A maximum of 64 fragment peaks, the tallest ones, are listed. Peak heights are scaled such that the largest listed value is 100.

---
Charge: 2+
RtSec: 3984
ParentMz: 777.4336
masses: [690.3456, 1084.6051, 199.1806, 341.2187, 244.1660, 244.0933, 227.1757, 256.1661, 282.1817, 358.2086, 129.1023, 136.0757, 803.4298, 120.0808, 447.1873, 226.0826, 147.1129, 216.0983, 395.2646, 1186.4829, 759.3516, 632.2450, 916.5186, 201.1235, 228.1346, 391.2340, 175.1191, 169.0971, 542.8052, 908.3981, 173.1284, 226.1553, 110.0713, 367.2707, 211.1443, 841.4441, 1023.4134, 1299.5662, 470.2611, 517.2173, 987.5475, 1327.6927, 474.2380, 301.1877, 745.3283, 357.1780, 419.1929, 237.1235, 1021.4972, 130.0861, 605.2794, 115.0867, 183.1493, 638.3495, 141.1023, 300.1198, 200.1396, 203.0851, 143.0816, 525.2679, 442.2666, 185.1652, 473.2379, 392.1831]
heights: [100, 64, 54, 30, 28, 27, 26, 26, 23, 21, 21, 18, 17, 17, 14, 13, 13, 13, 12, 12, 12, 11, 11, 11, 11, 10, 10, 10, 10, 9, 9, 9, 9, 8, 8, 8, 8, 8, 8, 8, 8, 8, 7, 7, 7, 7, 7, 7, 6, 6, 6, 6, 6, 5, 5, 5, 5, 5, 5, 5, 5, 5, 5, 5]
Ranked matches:
* LINEPALIPSDFPK (confidence 0.99)
Mods: none
Formula: C73H116N16O21
Monoisotopic mass: 1552.8501 Da
Precursor mass error: +1.6 ppm
Share of listed intensity explained: 69%
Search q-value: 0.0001
Protein match: ParB/Sulfiredoxin domain-containing protein (GQ588_04895, A0A857DH36)
Neutral mass: 1552.853 Da
Order not shown by the fragments: P9-D11
Fragment ions: {"147.1129": "y1", "244.1660": "y2", "391.2340": "y3", "690.3456": "y6", "803.4298": "y7", "916.5186": "y8", "987.5475": "y9", "1084.6051": "y10", "542.8052": "y10++", "1327.6927": "y12", "227.1757": "b2", "341.2187": "b3", "470.2611": "b4", "638.3495": "b6", "129.1023": "y1-H2O", "130.0861": "y1-NH3", "226.1553": "y2-H2O", "199.1806": "a2", "442.2666": "a4", "141.1023": "int PA-CO", "169.0971": "int PA", "183.1493": "int IP-CO", "200.1396": "int IN-CO", "211.1443": "int IP", "216.0983": "int NE-CO", "226.0826": "int NE-H2O", "228.1346": "int IN", "244.0933": "int NE", "282.1817": "int PAL", "300.1198": "int PSD", "357.1780": "int INE", "395.2646": "int PALI", "447.1873": "int PSDF", "120.0808": "immonium F"}

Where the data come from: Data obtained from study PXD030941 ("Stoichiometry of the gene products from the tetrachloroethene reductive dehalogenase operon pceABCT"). Sampled organism(s): Dehalobacter restrictus. Cleaved with trypsin. The spectra come from Orbitrap Exploris 480, and fragmentation was by HCD.